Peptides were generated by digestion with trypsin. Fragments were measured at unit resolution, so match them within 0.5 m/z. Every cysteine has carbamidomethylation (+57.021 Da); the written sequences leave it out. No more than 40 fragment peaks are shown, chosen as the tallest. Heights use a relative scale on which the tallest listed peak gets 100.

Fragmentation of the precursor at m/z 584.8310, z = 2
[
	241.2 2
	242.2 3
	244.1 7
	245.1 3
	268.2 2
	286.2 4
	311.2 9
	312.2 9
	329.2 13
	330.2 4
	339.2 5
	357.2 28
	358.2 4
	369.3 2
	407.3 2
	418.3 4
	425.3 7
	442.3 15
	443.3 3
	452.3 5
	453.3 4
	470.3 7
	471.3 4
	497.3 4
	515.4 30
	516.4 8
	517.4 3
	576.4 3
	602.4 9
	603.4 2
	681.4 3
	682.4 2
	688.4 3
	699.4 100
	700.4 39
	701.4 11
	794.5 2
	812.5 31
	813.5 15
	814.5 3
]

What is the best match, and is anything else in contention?
GDAILPSPGLTK
Certainty: 99%
Competing matches: none

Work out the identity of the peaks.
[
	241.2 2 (unassigned)
	242.2 3 (unassigned)
	244.1 7 (b3)
	245.1 3 (unassigned)
	268.2 2 (unassigned)
	286.2 4 (unassigned)
	311.2 9 (unassigned)
	312.2 9 (unassigned)
	329.2 13 (a4)
	330.2 4 (unassigned)
	339.2 5 (b4-H2O)
	357.2 28 (b4)
	358.2 4 (b4 13C)
	369.3 2 (unassigned)
	407.3 2 (unassigned)
	418.3 4 (y4)
	425.3 7 (unassigned)
	442.3 15 (a5)
	443.3 3 (unassigned)
	452.3 5 (b5-H2O)
	453.3 4 (unassigned)
	470.3 7 (b5)
	471.3 4 (unassigned)
	497.3 4 (y5-H2O)
	515.4 30 (y5)
	516.4 8 (y5 13C)
	517.4 3 (unassigned)
	576.4 3 (unassigned)
	602.4 9 (y6)
	603.4 2 (y6 13C)
	681.4 3 (y7-H2O)
	682.4 2 (unassigned)
	688.4 3 (unassigned)
	699.4 100 (y7)
	700.4 39 (y7 13C)
	701.4 11 (unassigned)
	794.5 2 (y8-H2O)
	812.5 31 (y8)
	813.5 15 (y8 13C)
	814.5 3 (unassigned)
]

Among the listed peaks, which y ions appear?
y4, y5, y6, y7 and y8.

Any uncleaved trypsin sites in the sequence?
None present.